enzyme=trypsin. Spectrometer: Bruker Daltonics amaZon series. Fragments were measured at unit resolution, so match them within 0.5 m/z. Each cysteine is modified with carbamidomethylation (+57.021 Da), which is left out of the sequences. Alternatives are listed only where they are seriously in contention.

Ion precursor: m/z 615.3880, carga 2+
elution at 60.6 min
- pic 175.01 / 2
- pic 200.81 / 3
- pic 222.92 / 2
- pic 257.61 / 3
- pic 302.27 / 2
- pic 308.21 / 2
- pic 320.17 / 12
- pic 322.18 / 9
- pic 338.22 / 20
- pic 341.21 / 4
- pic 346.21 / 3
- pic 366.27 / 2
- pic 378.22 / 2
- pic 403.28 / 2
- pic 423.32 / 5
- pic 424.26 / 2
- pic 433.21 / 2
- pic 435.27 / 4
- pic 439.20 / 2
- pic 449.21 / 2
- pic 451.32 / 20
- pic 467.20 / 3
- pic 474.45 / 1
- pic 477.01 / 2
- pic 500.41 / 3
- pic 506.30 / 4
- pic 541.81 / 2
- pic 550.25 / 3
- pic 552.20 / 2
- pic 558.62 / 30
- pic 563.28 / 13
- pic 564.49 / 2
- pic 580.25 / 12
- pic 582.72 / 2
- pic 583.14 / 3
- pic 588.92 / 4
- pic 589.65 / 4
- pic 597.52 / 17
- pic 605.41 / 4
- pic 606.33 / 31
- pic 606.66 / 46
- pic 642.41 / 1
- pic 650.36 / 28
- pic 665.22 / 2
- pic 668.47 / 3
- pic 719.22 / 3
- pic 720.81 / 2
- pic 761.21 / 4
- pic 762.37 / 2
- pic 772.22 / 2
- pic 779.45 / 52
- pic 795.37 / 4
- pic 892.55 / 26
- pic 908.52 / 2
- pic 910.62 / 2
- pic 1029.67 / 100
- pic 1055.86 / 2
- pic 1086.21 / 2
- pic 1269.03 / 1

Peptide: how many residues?
It contains 10 residues.

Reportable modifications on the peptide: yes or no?
Nope.

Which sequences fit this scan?
LKKVNPVLYR
Assignment confidence: confident, 98%

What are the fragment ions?
- y2-18, 320.17
- y2, 338.22
- y3 or b4-18, 451.32
- y4, 550.25
- y9^2, 558.62
- prec-18^2, 606.66
- b7, 779.45
- b8, 892.55

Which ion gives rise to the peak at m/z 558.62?
mz=558.62; ion=y9^2; description=the last 9 residues (KKVNPVLYR), charge 2+

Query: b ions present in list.
b7 and b8.

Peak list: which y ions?
y2, y4 and y9.